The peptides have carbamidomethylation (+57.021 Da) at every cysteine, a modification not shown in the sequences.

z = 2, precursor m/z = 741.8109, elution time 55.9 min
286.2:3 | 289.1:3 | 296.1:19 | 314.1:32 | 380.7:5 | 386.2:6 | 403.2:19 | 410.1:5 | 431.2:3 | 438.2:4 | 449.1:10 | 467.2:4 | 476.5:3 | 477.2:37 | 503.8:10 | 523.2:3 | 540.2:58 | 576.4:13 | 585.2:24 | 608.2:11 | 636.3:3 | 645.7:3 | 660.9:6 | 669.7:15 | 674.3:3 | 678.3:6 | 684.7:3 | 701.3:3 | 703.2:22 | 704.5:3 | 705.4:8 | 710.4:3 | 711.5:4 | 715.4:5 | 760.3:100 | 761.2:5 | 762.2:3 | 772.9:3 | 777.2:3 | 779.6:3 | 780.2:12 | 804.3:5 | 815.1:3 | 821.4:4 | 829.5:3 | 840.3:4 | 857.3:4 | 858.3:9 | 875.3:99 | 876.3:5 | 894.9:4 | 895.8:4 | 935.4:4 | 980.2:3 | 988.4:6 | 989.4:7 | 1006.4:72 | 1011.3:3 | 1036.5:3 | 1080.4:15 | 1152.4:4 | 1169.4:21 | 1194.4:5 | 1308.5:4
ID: [Formyl]-VWYMDGYHNNR
Certainty: strong, 90%
Modifications: formylation on the N-terminus
Theoretical neutral mass: 1481.6146 Da
Bonds covered: 10 of 10
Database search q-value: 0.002
Neutral mass: 1481.607 Da
Annotation:
286.2:3 [a_2] | 289.1:3 [y_2] | 296.1:19 [b_2-H2O] | 314.1:32 [b_2] | 380.7:5 [y_6(2+)] | 386.2:6 [?] | 403.2:19 [y_3] | 410.1:5 [?] | 431.2:3 [?] | 438.2:4 [y_7(2+)] | 449.1:10 [a_3] | 467.2:4 [?] | 476.5:3 [?] | 477.2:37 [b_3] | 503.8:10 [y_8(2+)] | 523.2:3 [y_4-NH3] | 540.2:58 [y_4] | 576.4:13 [y_9-H2O(2+)] | 585.2:24 [y_9(2+)] | 608.2:11 [b_4] | 636.3:3 [?] | 645.7:3 [?] | 660.9:6 [?] | 669.7:15 [y_10-H2O(2+) or y_10-NH3(2+)] | 674.3:3 [?] | 678.3:6 [y_10(2+)] | 684.7:3 [?] | 701.3:3 [?] | 703.2:22 [y_5] | 704.5:3 [?] | 705.4:8 [?] | 710.4:3 [?] | 711.5:4 [?] | 715.4:5 [?] | 760.3:100 [y_6] | 761.2:5 [y_6 M+1] | 762.2:3 [?] | 772.9:3 [?] | 777.2:3 [?] | 779.6:3 [?] | 780.2:12 [b_6] | 804.3:5 [?] | 815.1:3 [?] | 821.4:4 [?] | 829.5:3 [?] | 840.3:4 [?] | 857.3:4 [y_7-H2O] | 858.3:9 [y_7-NH3] | 875.3:99 [y_7] | 876.3:5 [y_7 M+1] | 894.9:4 [?] | 895.8:4 [?] | 935.4:4 [?] | 980.2:3 [?] | 988.4:6 [y_8-H2O] | 989.4:7 [y_8-NH3] | 1006.4:72 [y_8] | 1011.3:3 [?] | 1036.5:3 [?] | 1080.4:15 [b_8] | 1152.4:4 [y_9-NH3] | 1169.4:21 [y_9] | 1194.4:5 [b_9] | 1308.5:4 [b_10]

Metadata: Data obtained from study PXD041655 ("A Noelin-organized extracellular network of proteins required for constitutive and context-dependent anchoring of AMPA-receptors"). Species in the dataset: Mus musculus and Rattus norvegicus. Recorded for this sample: method: Orbitrap Elite, nanoLC-MS/MS, CID top-10, positive; genotype: wild type; treatment: affinity purification with anti-His-tag antibody. Protease used: trypsin. Fragmentation used: CID. MS2 resolution: low (0.5 m/z tolerance).